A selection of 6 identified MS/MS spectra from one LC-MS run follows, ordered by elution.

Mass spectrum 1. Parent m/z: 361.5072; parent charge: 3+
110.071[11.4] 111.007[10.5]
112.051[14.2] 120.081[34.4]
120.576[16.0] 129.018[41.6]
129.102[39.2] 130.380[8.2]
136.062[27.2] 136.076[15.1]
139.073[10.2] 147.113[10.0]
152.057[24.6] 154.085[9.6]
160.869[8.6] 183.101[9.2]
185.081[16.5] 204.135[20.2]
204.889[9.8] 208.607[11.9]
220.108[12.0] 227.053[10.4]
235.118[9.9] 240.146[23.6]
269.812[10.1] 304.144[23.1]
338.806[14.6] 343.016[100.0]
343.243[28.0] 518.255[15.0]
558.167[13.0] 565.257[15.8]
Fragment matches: {"y1 +K": 147.113, "y2 +G": 204.135, "y5 +AEN": 518.255, "b2 +RM[+15.9949]": 304.144, "b4 +FN": 565.257, "y1-H2O": 129.102, "b2-CH4SO": 240.146, "imm. F": 120.081}
Proposed peptide: RM[+15.9949]FNAENGK 98%
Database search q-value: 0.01

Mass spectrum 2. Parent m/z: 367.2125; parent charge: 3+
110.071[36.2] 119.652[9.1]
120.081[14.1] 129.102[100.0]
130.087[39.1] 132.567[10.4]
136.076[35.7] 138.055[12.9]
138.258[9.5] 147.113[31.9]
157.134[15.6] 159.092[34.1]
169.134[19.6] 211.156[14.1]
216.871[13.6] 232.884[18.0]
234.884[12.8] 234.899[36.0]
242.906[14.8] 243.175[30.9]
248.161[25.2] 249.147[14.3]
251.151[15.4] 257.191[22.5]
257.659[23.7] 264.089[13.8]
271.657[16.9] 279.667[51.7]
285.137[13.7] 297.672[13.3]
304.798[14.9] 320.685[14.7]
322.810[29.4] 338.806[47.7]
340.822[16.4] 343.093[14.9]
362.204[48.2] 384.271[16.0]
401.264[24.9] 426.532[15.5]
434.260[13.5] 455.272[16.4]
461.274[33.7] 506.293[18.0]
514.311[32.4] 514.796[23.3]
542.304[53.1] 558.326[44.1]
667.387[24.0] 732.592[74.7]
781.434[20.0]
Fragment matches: {"y1 +K": 147.113, "y2 +T": 248.161, "y3 +N": 362.204, "y4 +V": 461.274, "y5 +P": 558.326, "y5++": 279.667, "y9++": 514.796, "b4": 455.272, "b5 +S": 542.304, "b5++": 271.657, "y1-H2O": 129.102, "y1-NH3": 130.087, "a2": 157.134, "a5": 514.311}
Proposed peptide: ALRNSPVNTK 99%
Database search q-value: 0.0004

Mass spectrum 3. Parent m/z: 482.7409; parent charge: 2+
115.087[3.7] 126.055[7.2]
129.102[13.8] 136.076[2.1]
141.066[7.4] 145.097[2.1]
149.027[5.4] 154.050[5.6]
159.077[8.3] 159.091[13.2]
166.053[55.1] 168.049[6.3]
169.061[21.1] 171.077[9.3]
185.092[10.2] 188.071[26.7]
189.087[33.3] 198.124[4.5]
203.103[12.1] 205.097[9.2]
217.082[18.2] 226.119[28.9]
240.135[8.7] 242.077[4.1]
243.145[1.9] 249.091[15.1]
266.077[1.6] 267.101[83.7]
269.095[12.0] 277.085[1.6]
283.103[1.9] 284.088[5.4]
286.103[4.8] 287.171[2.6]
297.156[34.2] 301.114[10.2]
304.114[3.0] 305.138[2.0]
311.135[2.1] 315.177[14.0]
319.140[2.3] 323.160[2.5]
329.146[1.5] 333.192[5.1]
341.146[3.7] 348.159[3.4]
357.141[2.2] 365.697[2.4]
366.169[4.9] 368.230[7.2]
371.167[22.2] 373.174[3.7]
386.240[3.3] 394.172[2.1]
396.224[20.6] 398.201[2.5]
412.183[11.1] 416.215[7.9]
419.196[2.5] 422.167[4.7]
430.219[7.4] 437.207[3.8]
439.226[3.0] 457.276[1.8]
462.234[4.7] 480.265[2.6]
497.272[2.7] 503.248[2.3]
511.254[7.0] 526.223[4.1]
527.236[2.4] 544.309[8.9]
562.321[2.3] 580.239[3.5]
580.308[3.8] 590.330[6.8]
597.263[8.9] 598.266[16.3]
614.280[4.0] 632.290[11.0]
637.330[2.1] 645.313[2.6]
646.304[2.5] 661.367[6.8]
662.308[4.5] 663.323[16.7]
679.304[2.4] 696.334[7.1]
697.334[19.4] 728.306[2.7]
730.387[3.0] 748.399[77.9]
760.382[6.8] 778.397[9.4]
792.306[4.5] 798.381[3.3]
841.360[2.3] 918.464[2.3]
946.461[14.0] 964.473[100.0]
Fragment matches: {"y1 +W": 205.097, "y2 +K": 333.192, "y3 +E": 462.234, "y4 +K": 590.330, "y5 +A": 661.367, "y6 +S": 748.399, "y7++ +E": 439.226, "b2 +SE": 217.082, "b3 +S": 304.114, "b5 +AK": 503.248, "b6 +E": 632.290, "b7 +K": 760.382, "y6-H2O": 730.387, "y6-H2O++": 365.697, "y7-H2O++": 430.219, "b3-H2O": 286.103, "b4-H2O": 357.141, "b6-H2O": 614.280, "a2": 189.087, "parent": 964.473, "int(SAK)": 287.171, "int(KEK-H2O)": 368.230, "int(KEK)": 386.240, "int(ESAK)": 416.215, "int(AKEK)": 457.276, "imm. W": 159.091}
Proposed peptide: SESAKEKW 99%
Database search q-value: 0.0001
Likely also present: NADPQAVTM[+15.9949]/2 at m/z 481.72, with y1 166.053, y2 267.101, b3 301.114, y3 366.169, y4 437.207, b5 526.223, b6 597.263, b7 696.334

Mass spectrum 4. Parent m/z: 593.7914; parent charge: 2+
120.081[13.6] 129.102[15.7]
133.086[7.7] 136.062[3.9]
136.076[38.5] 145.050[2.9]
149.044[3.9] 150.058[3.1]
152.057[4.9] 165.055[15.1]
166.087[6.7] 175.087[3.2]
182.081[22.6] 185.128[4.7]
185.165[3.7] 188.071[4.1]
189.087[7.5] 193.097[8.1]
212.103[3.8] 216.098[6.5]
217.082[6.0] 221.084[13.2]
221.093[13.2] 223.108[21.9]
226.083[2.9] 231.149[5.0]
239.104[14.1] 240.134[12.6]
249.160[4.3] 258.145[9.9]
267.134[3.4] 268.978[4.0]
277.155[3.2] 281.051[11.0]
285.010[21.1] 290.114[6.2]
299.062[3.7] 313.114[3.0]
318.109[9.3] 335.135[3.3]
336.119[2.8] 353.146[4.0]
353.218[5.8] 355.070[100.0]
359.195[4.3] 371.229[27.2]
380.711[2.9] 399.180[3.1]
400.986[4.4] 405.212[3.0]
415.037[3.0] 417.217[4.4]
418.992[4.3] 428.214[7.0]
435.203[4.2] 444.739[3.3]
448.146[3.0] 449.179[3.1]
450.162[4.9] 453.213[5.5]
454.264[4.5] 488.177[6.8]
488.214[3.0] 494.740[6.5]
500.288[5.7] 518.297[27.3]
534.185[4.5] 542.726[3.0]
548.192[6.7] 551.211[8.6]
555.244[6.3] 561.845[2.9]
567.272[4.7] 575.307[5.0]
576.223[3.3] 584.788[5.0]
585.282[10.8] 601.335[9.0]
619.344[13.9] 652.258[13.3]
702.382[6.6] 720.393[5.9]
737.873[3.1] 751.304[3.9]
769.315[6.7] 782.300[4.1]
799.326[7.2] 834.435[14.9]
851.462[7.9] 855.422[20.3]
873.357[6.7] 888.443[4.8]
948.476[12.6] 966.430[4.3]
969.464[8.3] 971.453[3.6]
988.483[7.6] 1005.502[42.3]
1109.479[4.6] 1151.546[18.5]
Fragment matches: {"y1 +Y": 182.081, "y2 +G": 239.104, "y3 +N": 353.146, "b2 +KE": 258.145, "b3 +I": 371.229, "b4 +F": 518.297, "b5 +T": 619.344, "b6 +T": 720.393, "b7 +N": 834.435, "b8 +N": 948.476, "b9 +G": 1005.502, "y2-H2O": 221.093, "y3-H2O": 335.135, "y3-NH3": 336.119, "y4-H2O": 449.179, "y4-NH3": 450.162, "y5-NH3": 551.211, "y6-NH3": 652.258, "y7-NH3": 799.326, "b2-H2O": 240.134, "b3-H2O": 353.218, "b4-H2O": 500.288, "b5-H2O": 601.335, "b6-H2O": 702.382, "b9-NH3": 988.483, "b9-NH3++": 494.740, "parent-H2O++": 584.788, "parent-NH3++": 585.282, "imm. F": 120.081, "imm. Y": 136.076}
Proposed peptide: KEIFTTNNGY 99%
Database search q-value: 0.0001

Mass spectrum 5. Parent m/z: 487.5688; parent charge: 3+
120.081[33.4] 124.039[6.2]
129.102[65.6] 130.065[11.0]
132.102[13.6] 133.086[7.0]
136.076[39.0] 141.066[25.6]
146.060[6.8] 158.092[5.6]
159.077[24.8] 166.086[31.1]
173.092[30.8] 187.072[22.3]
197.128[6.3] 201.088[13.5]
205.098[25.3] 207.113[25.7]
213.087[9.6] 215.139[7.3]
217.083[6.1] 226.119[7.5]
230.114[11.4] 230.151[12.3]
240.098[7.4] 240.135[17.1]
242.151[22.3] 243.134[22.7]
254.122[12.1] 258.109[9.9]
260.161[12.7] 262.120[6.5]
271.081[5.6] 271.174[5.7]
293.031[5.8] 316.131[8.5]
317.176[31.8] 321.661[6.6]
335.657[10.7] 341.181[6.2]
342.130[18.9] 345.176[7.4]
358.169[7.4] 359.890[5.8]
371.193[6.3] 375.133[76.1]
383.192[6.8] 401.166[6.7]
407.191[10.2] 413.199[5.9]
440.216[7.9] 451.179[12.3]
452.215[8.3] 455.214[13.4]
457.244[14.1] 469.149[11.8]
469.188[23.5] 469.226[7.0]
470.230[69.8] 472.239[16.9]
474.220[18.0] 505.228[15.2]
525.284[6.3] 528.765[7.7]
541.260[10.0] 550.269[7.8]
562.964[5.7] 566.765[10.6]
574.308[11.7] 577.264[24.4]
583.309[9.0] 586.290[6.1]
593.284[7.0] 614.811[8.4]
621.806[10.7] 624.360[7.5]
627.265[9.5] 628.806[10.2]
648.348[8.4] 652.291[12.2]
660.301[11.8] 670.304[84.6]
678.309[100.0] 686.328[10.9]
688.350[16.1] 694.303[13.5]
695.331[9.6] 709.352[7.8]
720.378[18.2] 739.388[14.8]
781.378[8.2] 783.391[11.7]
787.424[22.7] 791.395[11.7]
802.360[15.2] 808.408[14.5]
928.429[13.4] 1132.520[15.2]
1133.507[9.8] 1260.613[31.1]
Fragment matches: {"y1 +W": 205.098, "y4 +KDE": 577.264, "y5 +T": 678.309, "y6 +I": 791.395, "y9 +PDE": 1132.520, "y9++": 566.765, "y10 +K": 1260.613, "y11++ +E": 695.331, "b2 +AE": 201.088, "b5 +KPD": 541.260, "b6 +E": 670.304, "b6++": 335.657, "b7 +I": 783.391, "b11++": 628.806, "y2-H2O": 316.131, "y5-H2O": 660.301, "y10-H2O++": 621.806, "y11-H2O++": 686.328, "b6-H2O": 652.291, "b7-H2O++": 383.192, "a2": 173.092, "int(KPD)": 341.181, "int(PDE)": 342.130, "int(TKD)": 345.176, "int(PDEI)": 455.214, "int(EKPD)": 470.230, "int(TKDE)": 474.220}
Proposed peptide: AEKPDEITKDEW 99%
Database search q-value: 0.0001

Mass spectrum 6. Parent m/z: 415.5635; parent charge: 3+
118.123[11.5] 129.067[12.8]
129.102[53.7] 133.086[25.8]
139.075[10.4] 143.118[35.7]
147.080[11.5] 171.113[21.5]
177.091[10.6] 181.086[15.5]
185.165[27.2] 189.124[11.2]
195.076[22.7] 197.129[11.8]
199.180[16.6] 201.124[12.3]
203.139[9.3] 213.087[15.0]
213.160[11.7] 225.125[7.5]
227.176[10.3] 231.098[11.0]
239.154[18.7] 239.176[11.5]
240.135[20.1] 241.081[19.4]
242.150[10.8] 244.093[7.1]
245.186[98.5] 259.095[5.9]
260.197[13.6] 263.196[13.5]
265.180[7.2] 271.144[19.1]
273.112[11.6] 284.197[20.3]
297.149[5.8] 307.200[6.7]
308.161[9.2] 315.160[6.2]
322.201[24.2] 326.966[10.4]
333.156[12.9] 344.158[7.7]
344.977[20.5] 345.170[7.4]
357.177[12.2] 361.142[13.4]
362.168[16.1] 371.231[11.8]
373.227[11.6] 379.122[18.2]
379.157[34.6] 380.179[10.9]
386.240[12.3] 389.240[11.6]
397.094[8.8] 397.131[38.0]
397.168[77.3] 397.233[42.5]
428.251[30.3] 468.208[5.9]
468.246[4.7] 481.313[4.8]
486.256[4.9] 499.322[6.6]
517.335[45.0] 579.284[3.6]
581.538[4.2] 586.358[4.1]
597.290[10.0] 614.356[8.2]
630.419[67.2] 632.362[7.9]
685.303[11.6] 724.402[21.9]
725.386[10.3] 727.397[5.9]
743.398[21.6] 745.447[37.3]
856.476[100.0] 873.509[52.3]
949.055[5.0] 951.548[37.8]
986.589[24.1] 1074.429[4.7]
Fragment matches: {"y2 +KI": 260.197, "y3 +E": 389.240, "y4 +K": 517.335, "y5 +I": 630.419, "y6 +D": 745.447, "y6++": 373.227, "y7 +Q": 873.509, "y8 +L": 986.589, "b2 +EE": 259.095, "y3-H2O": 371.231, "y4-H2O": 499.322, "y5-NH3++": 307.200, "y7-NH3": 856.476, "y7-H2O++": 428.251, "b2-H2O": 241.081, "a2": 231.098, "int(LQD)": 357.177, "int(KEK)": 386.240, "int(DIKE)": 486.256}
Proposed peptide: EELQDIKEKI 99%
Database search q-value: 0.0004

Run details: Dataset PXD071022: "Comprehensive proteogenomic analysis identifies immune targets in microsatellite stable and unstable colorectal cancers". Material from Homo sapiens was analysed. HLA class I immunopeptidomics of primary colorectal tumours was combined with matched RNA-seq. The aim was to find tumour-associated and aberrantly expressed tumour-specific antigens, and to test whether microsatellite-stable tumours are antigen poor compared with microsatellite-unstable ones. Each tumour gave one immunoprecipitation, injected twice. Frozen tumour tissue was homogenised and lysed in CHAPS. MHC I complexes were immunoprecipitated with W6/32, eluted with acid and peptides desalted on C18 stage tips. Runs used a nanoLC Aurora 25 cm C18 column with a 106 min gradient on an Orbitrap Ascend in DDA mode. Recorded for this sample: material: primary tumor tissue (sigmoid colon); clinical group: colon adenocarcinoma; extract: HLA class I peptides (W6/32 immunoprecipitation). Enzyme: none (no digestion step). Analysis was carried out on Orbitrap Ascend.